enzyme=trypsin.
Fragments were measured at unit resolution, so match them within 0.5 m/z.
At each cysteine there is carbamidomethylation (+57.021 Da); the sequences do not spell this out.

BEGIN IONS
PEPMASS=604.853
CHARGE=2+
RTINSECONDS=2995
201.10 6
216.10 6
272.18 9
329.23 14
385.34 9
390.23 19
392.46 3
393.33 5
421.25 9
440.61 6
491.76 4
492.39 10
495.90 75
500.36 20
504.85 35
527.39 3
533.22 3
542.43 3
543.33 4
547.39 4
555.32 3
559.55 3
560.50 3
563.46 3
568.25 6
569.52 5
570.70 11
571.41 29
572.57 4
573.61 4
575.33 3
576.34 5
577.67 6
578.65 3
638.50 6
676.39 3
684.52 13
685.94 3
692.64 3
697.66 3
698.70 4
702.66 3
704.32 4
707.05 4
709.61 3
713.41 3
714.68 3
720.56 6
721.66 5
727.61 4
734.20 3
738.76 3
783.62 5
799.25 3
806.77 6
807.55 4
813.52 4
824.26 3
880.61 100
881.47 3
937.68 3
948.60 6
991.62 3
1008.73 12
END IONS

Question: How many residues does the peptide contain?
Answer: It contains 11 residues.

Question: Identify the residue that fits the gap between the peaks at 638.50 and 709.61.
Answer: The step is 71.11; alanine (A) has residue mass 71.04 and matches it.

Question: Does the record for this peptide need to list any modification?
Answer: No.

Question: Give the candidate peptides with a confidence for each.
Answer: TVQPVLADIPR [99%]

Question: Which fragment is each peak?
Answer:
- y2, 272.18
- y3, 385.34
- y4, 500.36
- y5, 571.41
- y6, 684.52
- y7, 783.62
- y8, 880.61
- y9, 1008.73
- y9++, 504.85
- b3, 329.23
- b6, 638.50
- b7, 709.61
- b9, 937.68
- y9-NH3, 991.62
- y9-H2O++, 495.90
- y5 13C, 572.57
- y8 13C, 881.47

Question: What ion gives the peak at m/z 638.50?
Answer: m/z 638.50 corresponds to b6, i.e. the first 6 residues (TVQPVL), charge 1+.

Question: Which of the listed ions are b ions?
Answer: b3, b6, b7 and b9.

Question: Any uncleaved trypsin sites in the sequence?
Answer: None were missed.

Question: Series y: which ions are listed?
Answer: y2, y3, y4, y5, y6, y7, y8 and y9.